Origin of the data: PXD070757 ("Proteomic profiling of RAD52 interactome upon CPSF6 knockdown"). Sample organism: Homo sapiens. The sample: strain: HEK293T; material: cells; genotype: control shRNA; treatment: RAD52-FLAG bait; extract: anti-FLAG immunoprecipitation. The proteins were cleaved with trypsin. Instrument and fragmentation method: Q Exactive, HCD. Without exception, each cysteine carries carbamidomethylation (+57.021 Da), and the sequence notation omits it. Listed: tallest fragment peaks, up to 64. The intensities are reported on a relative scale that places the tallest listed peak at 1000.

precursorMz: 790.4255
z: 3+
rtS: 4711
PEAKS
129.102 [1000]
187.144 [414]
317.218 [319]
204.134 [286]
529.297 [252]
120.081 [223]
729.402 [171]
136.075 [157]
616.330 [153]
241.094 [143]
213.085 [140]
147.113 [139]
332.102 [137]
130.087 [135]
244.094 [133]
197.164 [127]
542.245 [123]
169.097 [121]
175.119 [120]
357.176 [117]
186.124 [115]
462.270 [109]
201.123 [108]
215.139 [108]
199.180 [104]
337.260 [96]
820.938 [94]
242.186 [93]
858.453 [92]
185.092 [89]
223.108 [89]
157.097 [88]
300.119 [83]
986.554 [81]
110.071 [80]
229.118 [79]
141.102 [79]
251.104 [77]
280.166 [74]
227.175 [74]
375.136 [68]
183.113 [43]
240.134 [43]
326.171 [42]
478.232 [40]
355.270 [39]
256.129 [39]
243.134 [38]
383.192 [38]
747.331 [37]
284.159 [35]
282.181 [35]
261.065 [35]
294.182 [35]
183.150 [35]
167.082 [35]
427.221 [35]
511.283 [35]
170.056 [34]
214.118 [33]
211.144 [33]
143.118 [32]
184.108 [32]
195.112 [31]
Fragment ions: 147.113 [y1 +K], 204.134 [y2 +G], 317.218 [y3 +L], 529.297 [y5 +PD], 616.330 [y6 +S], 858.453 [y8 +EL], 986.554 [y9 +K], 242.186 [b2 +KL], 355.270 [b3 +L], 729.402 [b6 +DQM], 820.938 [b14++], 129.102 [y1-H2O], 130.087 [y1-NH3], 186.124 [y2-H2O], 511.283 [y5-H2O], 337.260 [b3-H2O], 300.119 [internal SPD], 326.171 [internal PDL], 357.176 [internal LDQ], 375.136 [internal DQM], 383.192 [internal PDLG], 427.221 [internal PSLE], 542.245 [internal PSLED]
ID: KLLDQMPSLEDLKELSPDLGK 99%
PTMs: none | Calculated monoisotopic mass: 2368.2560 Da | Error: -0.5 ppm | Explained intensity: 51% | Bonds covered: 11 of 20 | Observed mass: 2368.255 Da | Order taken from the database: K1-L2, D4-M6, P7-L12, P17-D18